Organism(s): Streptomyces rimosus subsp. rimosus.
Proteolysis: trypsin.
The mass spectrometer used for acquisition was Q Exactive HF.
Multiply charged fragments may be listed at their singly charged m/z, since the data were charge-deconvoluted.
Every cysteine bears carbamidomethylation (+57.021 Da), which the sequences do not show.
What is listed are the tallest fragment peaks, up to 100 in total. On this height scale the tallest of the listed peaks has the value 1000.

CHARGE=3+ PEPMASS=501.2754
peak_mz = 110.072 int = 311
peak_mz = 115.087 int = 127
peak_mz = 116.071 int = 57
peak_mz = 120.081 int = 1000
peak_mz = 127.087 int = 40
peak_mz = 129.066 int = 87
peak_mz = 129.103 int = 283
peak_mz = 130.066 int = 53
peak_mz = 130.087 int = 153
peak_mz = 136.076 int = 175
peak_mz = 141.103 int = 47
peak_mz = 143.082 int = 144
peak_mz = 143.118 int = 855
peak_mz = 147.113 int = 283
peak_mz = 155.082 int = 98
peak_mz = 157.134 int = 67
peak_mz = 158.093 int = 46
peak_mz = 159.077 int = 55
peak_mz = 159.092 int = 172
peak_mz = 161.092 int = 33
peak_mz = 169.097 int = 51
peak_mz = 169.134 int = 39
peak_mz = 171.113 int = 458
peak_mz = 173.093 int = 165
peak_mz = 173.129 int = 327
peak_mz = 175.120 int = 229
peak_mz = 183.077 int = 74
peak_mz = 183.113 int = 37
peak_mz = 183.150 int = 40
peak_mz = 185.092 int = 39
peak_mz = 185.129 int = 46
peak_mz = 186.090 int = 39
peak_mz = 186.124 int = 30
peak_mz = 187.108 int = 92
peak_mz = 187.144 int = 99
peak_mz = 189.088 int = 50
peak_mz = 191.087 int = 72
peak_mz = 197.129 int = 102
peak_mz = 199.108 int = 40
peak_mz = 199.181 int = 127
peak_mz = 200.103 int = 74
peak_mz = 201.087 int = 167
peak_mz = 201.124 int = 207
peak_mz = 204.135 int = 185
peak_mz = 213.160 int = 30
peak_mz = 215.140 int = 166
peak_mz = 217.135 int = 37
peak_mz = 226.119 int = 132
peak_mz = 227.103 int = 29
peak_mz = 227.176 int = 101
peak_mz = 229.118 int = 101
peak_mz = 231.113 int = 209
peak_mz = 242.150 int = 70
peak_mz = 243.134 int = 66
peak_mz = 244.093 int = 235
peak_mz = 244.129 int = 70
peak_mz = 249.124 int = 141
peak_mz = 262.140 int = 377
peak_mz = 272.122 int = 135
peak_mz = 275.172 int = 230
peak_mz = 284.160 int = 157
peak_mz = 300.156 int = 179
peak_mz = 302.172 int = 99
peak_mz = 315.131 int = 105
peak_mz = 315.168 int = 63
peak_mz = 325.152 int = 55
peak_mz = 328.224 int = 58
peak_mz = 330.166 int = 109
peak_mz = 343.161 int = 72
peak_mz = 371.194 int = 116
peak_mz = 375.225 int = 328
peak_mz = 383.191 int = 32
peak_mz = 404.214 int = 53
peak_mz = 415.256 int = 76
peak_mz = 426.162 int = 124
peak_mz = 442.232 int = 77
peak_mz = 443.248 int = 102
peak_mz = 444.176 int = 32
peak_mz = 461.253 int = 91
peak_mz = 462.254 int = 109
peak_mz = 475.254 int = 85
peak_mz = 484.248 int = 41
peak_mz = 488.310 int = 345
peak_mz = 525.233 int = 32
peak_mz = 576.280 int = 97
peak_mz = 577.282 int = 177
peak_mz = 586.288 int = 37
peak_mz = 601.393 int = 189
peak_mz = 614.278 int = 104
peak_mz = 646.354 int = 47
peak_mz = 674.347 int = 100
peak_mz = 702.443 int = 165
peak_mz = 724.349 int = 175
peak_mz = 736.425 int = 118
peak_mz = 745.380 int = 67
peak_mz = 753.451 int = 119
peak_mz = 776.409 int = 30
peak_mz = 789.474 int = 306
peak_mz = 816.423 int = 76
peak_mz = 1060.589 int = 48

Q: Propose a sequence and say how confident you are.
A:
#1 AVEAAGDVSTLLLDK - high, 99%

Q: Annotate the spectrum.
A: y1 147.113; y2 262.140; y3 375.225; y4 488.310; y5 601.393; y6 702.443; y7 789.474; y10 1060.589; b2 171.113; b3 300.156; b4 371.194; b5 442.232; b7 614.278; y1-H2O 129.103; y1-NH3 130.087; y2-H2O 244.129; a2 143.118; a7 586.288; int. AAG 200.103; int. AGD 244.093; int. STL-H2O 284.160; int. STL 302.172; int. AAGD 315.131; int. TLL 328.224; int. AGDV 343.161; int. STLL 415.256